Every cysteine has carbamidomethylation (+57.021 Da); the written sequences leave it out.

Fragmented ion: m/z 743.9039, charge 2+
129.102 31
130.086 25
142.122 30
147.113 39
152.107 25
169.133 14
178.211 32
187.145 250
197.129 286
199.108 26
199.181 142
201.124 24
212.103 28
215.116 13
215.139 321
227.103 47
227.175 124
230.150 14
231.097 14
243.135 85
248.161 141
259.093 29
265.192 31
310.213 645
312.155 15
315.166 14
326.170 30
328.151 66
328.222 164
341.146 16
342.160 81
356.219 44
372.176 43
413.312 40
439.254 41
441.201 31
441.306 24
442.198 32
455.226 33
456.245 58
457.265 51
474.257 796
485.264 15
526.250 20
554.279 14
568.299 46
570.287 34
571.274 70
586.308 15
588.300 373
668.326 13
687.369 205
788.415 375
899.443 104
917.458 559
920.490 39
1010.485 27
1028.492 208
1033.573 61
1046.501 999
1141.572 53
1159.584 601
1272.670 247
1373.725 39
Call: LTLLEETVNPETK
Est. probability: 0.99
Chemical formula: C65H111N15O24
Bonds covered: 11 of 12
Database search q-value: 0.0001
Taxon: Trichoplusia ni
Neutral mass: 1485.793 Da
Identified fragments: y1 147.113, y2 248.161, y4 474.257, y5 588.300, y6 687.369, y7 788.415, y8 917.458, y9 1046.501, y10 1159.584, y11 1272.670, y12 1373.725, b2 215.139, b3 328.222, b4 441.306, y1-18 129.102, y1-17 130.086, y2-18 230.150, y4-18 456.245, y5-18 570.287, y5-17 571.274, y8-18 899.443, y9-18 1028.492, y10-18 1141.572, b2-18 197.129, b3-18 310.213, a2 187.145, a4 413.312, internal PE-28 199.108, internal LL-28 199.181, internal TV 201.124, internal NP 212.103, internal PE 227.103, internal LL 227.175, internal ET 231.097, internal LE 243.135, internal EE 259.093, internal TVN 315.166, internal PET 328.151, internal NPE 341.146, internal LLE 356.219, internal LEE 372.176, internal TLLE 457.265, internal LLEE 485.264

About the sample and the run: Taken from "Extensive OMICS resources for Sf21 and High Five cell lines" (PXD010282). The study's record names Spodoptera frugiperda and Trichoplusia ni. Recorded for this sample: strain: High Five; material: cells; extract: tryptic peptides, high pH reversed-phase prefractionated; method: MaxQuant Andromeda peak list, HCD FTMS. Protease used: trypsin. Note that fragments of known charge are reported as if singly charged.